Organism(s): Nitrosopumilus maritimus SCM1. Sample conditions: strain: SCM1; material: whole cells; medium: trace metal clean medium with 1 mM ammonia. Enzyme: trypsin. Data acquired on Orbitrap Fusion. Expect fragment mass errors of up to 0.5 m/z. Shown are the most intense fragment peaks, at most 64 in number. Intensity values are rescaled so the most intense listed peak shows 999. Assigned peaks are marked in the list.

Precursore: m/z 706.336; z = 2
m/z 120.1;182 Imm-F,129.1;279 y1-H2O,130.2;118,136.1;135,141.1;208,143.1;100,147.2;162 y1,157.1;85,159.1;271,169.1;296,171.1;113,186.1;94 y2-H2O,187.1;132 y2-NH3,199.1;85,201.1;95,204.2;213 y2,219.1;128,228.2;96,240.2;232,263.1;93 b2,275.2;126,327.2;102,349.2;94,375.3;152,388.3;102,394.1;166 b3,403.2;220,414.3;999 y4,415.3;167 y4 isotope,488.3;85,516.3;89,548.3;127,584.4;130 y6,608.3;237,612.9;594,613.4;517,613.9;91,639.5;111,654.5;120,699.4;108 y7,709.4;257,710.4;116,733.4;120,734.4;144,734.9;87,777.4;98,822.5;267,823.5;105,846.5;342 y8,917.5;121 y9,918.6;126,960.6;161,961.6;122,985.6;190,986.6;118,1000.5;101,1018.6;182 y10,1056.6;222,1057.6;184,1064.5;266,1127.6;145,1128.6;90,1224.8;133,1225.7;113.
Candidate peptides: {"DM(ox)MTAFDGIPLGK": "70%", "DMM(ox)TAFDGIPLGK": "30%"}
Localization is not certain.
Source protein: Methylmalonyl-CoA mutase, large subunit (Nmar_0954, A9A2D9)
Position in protein: 122-134
Organism: Nitrosopumilus maritimus